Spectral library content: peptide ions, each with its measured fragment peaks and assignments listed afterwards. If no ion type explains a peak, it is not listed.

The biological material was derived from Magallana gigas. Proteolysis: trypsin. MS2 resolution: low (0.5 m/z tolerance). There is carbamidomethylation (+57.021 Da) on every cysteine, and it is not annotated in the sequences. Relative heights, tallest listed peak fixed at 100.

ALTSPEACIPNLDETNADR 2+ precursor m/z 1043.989
576.31, 3 <y_5>
705.32, 7 <y_6>
812.33, 8 <b_8-H2O>
820.34, 8 <y_7>
821.32, 5 <y_7 iso1>
830.39, 8 <b_8>
858.05, 40 <y_15(2+)>
901.56, 17 <y_16(2+)>
925.38, 25 <b_9-H2O>
926.44, 10 <b_9-H2O iso1>
943.39, 27 <b_9>
944.47, 11 <b_9 iso1>
952.07, 9 <y_17(2+)>
1008.37, 5 <y_18(2+)>
1034.90, 4 <p-H2O(2+)>
1144.47, 100 <y_10>
1145.47, 63 <y_10 iso1>
1257.51, 11 <y_11>
1258.56, 10 <y_11 iso1>
1267.53, 4 <b_12>
1382.53, 3 <b_13>
1417.56, 10 <y_12>
1418.58, 10 <y_12 iso1>
1488.61, 7 <y_13>
1489.66, 4 <y_13 iso1>
1714.71, 7 <y_15>
1715.72, 4 <y_15 iso1>
Probability correct: 0.99

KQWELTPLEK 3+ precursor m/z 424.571
243.83, 15 <y_4(2+)>
294.37, 5 <y_5(2+)>
343.47, 6 <b_5(2+)>
384.96, 8 <b_6-H2O(2+)>
394.00, 37 <b_6(2+)>
415.65, 10 <y_7(2+)>
418.77, 100 <p-H2O(3+)>
486.35, 36 <y_4>
487.36, 9 <y_4 iso1>
554.59, 8 <b_9-H2O(2+)>
587.38, 12 <y_5>
588.37, 4 <y_5 iso1>
685.40, 5 <b_5>
786.41, 7 <b_6>
787.46, 4 <b_6 iso1>
Probability correct: 0.99